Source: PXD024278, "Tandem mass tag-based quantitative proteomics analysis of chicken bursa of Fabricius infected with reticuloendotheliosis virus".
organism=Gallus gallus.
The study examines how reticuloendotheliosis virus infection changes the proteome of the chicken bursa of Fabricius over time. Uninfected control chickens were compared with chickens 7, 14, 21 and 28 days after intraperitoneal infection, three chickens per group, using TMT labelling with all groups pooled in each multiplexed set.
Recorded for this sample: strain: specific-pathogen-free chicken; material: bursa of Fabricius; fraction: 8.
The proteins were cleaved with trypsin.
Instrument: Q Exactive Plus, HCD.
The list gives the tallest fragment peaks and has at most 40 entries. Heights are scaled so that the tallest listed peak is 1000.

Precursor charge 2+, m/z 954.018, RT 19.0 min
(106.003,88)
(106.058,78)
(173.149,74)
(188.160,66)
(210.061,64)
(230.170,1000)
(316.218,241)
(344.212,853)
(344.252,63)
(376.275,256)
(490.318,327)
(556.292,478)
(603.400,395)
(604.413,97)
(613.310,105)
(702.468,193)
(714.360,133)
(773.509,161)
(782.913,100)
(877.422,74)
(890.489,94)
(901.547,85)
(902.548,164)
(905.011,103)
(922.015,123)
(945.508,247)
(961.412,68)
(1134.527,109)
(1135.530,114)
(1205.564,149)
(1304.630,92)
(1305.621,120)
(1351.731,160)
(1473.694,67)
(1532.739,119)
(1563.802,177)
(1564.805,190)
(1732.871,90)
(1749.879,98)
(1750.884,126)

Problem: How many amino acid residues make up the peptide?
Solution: Residues: 13.

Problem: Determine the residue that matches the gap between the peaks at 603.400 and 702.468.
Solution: Gap of 99.068 observed, consistent with residue mass 99.068 for valine (V).

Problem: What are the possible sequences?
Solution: (tmt)-NPDGTYQEAVINK(tmt), 0.99

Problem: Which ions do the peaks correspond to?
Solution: 376.28 = y1 | 490.32 = y2 | 603.40 = y3 | 702.47 = y4 | 773.51 = y5 | 902.55 = y6 | 1351.73 = y10 | 1563.80 = y12 | 344.21 = b1 | 556.29 = b3 | 613.31 = b4 | 714.36 = b5 | 877.42 = b6 | 1134.53 = b8 | 1205.56 = b9 | 1304.63 = b10 | 316.22 = a1 | 945.51 = precursor-NH3(2+) | 230.17 = intact tag | 1135.53 = b8 13C | 1564.81 = y12 13C

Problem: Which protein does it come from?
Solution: AT-rich interactive domain-containing protein 4B (ARID4B, A0A8V0Y400), residues 70 to 82.